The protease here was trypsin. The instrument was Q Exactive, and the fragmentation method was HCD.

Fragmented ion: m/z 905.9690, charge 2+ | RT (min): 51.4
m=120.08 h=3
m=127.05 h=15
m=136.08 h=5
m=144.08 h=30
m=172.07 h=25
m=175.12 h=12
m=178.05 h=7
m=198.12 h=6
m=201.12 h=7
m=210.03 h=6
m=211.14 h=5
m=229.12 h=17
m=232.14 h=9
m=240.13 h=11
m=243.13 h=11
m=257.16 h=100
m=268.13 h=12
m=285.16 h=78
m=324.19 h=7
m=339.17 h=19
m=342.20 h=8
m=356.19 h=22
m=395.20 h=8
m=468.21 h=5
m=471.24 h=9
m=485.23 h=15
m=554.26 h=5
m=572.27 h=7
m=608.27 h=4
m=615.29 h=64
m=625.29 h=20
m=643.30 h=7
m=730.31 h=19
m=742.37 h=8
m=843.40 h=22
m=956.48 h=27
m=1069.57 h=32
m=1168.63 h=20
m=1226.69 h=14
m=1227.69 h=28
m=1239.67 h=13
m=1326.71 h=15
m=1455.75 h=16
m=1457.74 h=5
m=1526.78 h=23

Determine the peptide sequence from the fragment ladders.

Neutral mass 1809.923 Da (precursor m/z 905.9690, 2+).

Series: y; read from: C-terminus; start: water plus a proton (19.018):
y1 175.12: +156.10 = R
y2 232.14: +57.02 = G
y3 395.20: +163.06 = Y
y5 615.29: +220.09 = a gap that may be G + Y (this step gives no order)
y6 730.31: +115.02 = D
y7 843.40: +113.09 = L/I
y8 956.48: +113.08 = L/I
y9 1069.57: +113.09 = L/I
y10 1168.63: +99.06 = V
y11 1239.67: +71.04 = A
y12 1326.71: +87.04 = S
y13 1455.75: +129.04 = E
y14 1526.78: +71.03 = A
Subtract the last y ion from the whole peptide (MH+): 284.15 = a gap that may be Q + R (this step gives no order)

b series, N-terminal residue first, counted from a proton (1.007):
b1 172.07: +171.06 = N with the terminal +57.02
b2 285.16: +113.09 = L/I
b3 356.19: +71.03 = A
b4 485.23: +129.04 = E
b5 572.27: +87.04 = S
b6 643.30: +71.03 = A
b7 742.37: +99.07 = V

Putting the steps together: [+57.0215]-NLAESAVLLLD[gap 220.09]YGR. This is not a full sequence. L is written for L/I.

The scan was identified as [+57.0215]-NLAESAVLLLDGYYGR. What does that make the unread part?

Gap 220.09 -> GY (220.085)
Total: 1809.926 Da calculated, 1809.923 Da from the precursor.

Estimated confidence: very likely
Fragment matches:
- y1, 175.12
- y2, 232.14
- y3, 395.20
- y5, 615.29
- y6, 730.31
- y7, 843.40
- y8, 956.48
- y9, 1069.57
- y10, 1168.63
- y11, 1239.67
- y12, 1326.71
- y13, 1455.75
- y14, 1526.78
- b1, 172.07
- b2, 285.16
- b3, 356.19
- b4, 485.23
- b5, 572.27
- b6, 643.30
- b7, 742.37
- b2-17, 268.13
- b3-17, 339.17
- b4-17, 468.21
- b5-18, 554.26
- b6-18, 625.29
- a1, 144.08
- a2, 257.16
- internal-LD-28, 201.12
- internal-LD, 229.12
- internal-LLD, 342.20
- Imm-Y, 136.08